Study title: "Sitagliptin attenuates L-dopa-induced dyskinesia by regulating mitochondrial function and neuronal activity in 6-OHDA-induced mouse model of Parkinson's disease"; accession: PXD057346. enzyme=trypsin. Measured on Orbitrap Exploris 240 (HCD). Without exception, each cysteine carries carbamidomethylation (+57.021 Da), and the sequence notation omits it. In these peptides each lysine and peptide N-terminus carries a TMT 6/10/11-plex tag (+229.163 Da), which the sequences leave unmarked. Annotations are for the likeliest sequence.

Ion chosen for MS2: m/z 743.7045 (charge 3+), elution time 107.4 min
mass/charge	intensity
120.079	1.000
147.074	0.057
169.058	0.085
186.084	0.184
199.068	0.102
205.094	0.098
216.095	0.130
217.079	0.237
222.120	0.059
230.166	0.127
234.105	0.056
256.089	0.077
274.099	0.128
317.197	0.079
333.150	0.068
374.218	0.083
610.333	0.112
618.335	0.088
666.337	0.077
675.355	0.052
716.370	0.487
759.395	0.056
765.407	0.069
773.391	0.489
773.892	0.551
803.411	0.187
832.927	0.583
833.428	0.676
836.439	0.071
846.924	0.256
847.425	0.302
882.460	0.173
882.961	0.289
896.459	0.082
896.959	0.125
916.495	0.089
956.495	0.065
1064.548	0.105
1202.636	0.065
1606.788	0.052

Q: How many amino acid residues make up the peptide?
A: Peptide length = 18 residues.

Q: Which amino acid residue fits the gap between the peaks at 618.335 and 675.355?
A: The interval measures 57.020 and matches glycine (G), residue mass 57.021.

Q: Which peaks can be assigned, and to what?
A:
234.11 y2
317.20 b1
374.22 b2
618.34 b4
675.36 b5
803.41 b6
916.50 b7
610.33 b9++
716.37 b11++
773.39 b12++
846.92 b13++
896.46 b14++
216.10 y2-H2O
217.08 y2-NH3
274.10 y3-NH3
1202.64 b9-NH3
186.08 internal GQ
205.09 internal FG
333.15 internal FGQ
120.08 immonium F
230.17 cleaved tag
773.89 b12++ isotope
847.43 b13++ isotope
896.96 b14++ isotope

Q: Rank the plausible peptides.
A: SGPFGQIFRPDNFVFGQS (0.99)

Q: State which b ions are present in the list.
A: b1, b2, b4, b5, b6, b7, b9, b11, b12, b13 and b14.